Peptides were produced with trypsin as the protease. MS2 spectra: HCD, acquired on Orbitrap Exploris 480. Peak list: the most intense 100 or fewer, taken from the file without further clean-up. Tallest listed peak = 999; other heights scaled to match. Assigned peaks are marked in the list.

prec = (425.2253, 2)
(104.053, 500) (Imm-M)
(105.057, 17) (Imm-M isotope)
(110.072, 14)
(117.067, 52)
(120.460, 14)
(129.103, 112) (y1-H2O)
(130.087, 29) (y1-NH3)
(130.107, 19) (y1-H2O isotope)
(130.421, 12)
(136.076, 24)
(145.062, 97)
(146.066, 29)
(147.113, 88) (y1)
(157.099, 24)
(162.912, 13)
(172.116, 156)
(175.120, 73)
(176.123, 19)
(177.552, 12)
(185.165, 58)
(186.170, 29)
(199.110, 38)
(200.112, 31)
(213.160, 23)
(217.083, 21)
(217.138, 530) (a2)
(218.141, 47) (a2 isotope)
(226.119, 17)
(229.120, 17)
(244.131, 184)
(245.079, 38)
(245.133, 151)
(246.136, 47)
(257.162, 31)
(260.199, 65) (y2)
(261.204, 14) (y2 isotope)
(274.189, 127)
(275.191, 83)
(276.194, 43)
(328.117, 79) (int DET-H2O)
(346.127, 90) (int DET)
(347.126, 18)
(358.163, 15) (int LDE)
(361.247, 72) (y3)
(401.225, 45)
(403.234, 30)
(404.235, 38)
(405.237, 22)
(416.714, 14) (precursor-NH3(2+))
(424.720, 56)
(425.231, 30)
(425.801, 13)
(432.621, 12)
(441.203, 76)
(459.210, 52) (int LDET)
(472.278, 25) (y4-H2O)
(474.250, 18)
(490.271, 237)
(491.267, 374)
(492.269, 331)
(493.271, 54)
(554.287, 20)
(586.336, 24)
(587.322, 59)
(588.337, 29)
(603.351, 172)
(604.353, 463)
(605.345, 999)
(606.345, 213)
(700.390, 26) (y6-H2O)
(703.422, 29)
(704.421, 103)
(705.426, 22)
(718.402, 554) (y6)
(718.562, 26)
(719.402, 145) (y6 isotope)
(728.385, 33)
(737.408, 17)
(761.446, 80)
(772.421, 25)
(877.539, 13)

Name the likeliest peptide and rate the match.
MLDETLK - fairly confident, 85%

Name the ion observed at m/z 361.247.
The ion at m/z 361.247 is y3, corresponding to the last 3 residues (TLK), charge 1+.